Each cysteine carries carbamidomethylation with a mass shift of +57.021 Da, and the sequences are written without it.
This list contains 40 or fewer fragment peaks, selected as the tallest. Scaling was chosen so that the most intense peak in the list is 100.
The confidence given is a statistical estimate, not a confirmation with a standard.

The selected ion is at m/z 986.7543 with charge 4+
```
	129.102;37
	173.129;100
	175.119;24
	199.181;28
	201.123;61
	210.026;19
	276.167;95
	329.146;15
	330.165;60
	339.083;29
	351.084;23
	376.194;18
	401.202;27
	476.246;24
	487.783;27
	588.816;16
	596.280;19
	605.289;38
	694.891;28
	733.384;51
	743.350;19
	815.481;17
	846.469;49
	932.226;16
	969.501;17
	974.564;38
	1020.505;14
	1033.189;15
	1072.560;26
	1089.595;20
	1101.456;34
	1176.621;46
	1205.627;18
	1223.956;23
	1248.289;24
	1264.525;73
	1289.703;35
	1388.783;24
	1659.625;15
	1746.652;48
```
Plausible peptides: {"SLEAQAEKYSQKEDRYEEEIKVLSDKLKEAETR isolated at M+1": 0.90}
Modifications: none | Elemental formula: C169H276N46O62 | Calculated mass: 3941.9858 Da | Share of listed intensity explained: 67% | Backbone bonds with an ion: 16 of 32 | Protein's organism: Homo sapiens | Observed mass: 3942.988 Da (M+1 peak)
Identified fragments:
- a(2)+, 173.129
- y(1)+, 175.119
- b(2)+, 201.123
- y(2)+, 276.167
- internal-EAQ, 329.146
- b(3)+, 330.165
- b(4)+, 401.202
- y(4)+, 476.246
- y(8)++, 487.783
- y(10)++, 588.816
- y(5)+, 605.289
- y(12)++, 694.891
- y(6)+, 733.384
- y(14)++, 815.481
- y(7)+, 846.469
- y(8)+, 974.564
- b(9)+, 1020.505
- b(26)+++, 1033.189
- y(9)-NH3+, 1072.560
- y(9)+, 1089.595
- y(10)+, 1176.621
- y(31)+++, 1248.289
- y(11)+, 1289.703
- y(12)+, 1388.783

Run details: The biological material was derived from Homo sapiens. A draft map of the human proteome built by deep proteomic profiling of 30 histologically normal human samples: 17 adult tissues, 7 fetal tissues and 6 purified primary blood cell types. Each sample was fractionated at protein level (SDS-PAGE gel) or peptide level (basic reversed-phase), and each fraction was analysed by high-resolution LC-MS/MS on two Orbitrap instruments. Sample conditions: clinical group: histologically normal; time: fetal; material: heart; extract: basic reversed-phase peptide fractionation; method: basic reversed-phase fractionation, LTQ Orbitrap Elite; fraction: 18. Proteins were subjected to digestion with trypsin. Spectra were acquired by HCD fragmentation.